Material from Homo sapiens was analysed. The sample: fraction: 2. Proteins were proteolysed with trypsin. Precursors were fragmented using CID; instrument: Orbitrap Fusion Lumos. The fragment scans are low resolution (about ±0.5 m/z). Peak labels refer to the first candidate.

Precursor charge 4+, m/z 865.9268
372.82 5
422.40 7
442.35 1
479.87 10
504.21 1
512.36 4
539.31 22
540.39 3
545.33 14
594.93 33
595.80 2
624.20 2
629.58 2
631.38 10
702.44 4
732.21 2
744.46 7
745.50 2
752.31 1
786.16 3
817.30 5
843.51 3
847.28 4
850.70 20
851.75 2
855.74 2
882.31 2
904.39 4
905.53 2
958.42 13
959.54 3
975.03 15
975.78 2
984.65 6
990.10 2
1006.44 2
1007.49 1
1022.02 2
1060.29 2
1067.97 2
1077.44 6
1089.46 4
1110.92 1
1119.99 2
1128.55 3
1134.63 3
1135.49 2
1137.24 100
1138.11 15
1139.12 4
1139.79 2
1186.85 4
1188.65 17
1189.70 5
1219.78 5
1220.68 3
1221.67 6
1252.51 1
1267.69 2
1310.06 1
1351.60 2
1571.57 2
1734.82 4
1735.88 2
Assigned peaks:
- 539.31: y5
- 702.44: y6
- 817.30: y7
- 904.39: y8
- 1060.29: y16²⁺
- 1137.24: y18²⁺
- 1186.85: y19²⁺
- 631.38: b5
- 744.46: b6
- 843.51: b7
- 958.42: b8
- 479.87: b8²⁺
- 1089.46: b9
- 545.33: b9²⁺
- 1188.65: b10
- 594.93: b10²⁺
- 850.70: b13²⁺
- 540.39: y5 iso1
- 745.50: b6 iso1
- 905.53: y8 iso1
- 959.54: b8 iso1
- 1189.70: b10 iso1
Peptide call: [TMT6plex]-SGDAAIVDMVPGK[TMT6plex]PM[Oxidation]C[Trioxidation]VESFSDYPPLGR, 75%
Precursor neutral mass: 3459.678 Da